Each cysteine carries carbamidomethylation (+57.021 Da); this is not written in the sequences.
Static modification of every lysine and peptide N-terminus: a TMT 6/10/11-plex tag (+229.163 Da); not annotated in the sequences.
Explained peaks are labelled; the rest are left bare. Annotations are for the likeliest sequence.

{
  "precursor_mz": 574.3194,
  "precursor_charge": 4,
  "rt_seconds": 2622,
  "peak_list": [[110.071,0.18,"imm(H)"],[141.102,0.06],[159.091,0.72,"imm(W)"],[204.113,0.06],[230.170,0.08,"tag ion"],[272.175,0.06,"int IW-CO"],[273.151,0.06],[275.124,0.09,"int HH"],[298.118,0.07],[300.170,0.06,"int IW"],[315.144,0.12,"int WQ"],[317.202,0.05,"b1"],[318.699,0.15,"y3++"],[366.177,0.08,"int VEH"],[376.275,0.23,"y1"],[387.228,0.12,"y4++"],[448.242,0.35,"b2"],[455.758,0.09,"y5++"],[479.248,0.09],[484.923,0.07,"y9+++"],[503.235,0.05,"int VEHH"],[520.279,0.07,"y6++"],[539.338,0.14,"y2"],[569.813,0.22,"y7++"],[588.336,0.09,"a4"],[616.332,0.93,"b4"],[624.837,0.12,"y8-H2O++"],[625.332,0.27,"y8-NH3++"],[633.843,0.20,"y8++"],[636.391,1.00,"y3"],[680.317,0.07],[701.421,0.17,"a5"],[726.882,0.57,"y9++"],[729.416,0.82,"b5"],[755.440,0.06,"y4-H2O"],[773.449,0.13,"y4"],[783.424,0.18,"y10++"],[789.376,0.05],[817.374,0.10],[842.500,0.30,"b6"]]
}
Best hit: SMPAIIWQVEHHPYK (0.99)
Molecular formula: C102[13C]8H166N24[15N]2O25S | Bond coverage: 13 of 14 | Protein match: Large ribosomal subunit protein bL25 (rplY, A0A6P1ZMI1) | Neutral mass: 2293.248 Da

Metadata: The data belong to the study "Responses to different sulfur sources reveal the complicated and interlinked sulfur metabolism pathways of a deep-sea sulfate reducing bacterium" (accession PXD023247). This sample is of Oceanidesulfovibrio marinus origin. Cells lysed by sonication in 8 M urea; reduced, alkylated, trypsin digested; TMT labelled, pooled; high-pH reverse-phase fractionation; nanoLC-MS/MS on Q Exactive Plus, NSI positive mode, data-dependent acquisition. The sample: run type: fraction series; strain: CS1; material: cells. Digestion protease: trypsin. Which instrument and fragmentation? Q Exactive Plus and HCD.